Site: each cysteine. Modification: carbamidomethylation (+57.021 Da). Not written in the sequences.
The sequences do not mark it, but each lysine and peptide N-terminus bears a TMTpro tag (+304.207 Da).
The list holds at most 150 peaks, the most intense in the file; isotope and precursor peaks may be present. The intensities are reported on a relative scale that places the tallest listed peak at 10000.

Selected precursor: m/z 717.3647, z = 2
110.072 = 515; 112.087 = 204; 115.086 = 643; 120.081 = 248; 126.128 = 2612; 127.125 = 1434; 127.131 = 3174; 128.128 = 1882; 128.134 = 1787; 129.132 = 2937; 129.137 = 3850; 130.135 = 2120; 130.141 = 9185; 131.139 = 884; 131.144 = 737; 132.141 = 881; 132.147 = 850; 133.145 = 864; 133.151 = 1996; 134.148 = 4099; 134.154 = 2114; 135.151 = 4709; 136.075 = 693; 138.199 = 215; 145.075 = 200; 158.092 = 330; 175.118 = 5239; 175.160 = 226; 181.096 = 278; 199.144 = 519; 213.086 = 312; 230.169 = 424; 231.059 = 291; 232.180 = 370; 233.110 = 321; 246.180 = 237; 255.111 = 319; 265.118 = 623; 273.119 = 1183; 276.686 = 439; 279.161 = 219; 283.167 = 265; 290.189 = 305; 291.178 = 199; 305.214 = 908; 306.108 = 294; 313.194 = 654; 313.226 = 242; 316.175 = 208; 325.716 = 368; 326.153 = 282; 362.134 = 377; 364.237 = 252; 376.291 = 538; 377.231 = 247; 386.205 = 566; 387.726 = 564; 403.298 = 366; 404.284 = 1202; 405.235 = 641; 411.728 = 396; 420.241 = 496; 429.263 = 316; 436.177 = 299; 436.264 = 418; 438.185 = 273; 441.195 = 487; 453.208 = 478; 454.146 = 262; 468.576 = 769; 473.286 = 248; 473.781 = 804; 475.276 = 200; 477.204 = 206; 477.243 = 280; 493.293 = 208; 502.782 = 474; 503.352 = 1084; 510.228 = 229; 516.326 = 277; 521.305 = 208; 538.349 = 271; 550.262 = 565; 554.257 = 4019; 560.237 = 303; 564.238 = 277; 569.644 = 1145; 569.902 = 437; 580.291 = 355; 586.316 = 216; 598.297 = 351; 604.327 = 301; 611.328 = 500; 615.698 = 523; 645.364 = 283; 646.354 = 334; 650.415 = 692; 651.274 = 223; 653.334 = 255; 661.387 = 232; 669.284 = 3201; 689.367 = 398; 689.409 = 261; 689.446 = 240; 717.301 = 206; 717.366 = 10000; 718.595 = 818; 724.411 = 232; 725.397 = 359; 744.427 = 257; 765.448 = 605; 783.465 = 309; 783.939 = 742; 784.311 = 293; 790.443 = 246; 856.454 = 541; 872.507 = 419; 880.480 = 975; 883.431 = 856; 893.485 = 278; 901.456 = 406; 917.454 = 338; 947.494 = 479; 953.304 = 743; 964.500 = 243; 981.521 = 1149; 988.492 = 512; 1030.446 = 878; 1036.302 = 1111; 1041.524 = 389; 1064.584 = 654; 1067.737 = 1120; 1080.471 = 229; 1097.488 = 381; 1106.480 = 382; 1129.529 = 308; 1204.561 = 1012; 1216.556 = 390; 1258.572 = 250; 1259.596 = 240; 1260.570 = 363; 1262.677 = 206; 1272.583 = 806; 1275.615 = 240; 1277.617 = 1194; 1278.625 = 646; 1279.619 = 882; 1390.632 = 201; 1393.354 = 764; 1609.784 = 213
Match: VVFDDTYDR
Conf.: 0.99
Modified residues: only the fixed ones; Elemental formula: C58[13C]7H97N13[15N]2O21; Mass error: -0.7 ppm; Explained intensity: 64%; Bond coverage: 7 of 8; Protein match: Carbonic anhydrase 3 (CA3, P07451); Protein positions: 68-76
Marked peaks:
175.118,y1
453.208,y3
554.257,y4
669.284,y5
784.311,y6
1030.446,y8
404.284,b1
503.352,b2
650.415,b3
765.448,b4
880.480,b5
981.521,b6
1259.596,b8
158.092,y1-NH3
273.119,y2-NH3
436.177,y3-NH3
651.274,y5-H2O
376.291,a1
717.366,precursor++
112.087,R-NH3 immonium
120.081,F immonium
136.075,Y immonium
305.214,cleaved tag
126.128,tag reporter
127.125,tag reporter
127.131,tag reporter
128.128,tag reporter
128.134,tag reporter
129.132,tag reporter
129.137,tag reporter
130.135,tag reporter
130.141,tag reporter
131.139,tag reporter
131.144,tag reporter
132.141,tag reporter
132.147,tag reporter
133.145,tag reporter
133.151,tag reporter
134.148,tag reporter
134.154,tag reporter
135.151,tag reporter

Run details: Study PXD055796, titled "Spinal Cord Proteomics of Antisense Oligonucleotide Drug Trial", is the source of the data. Sample origin: Homo sapiens. Recorded for this sample: run type: fraction series; material: spinal cord tissue; extract: high-pH reversed-phase peptide fraction; fraction: 55. enzyme=trypsin. Instrument: Orbitrap Astral; fragmentation: HCD.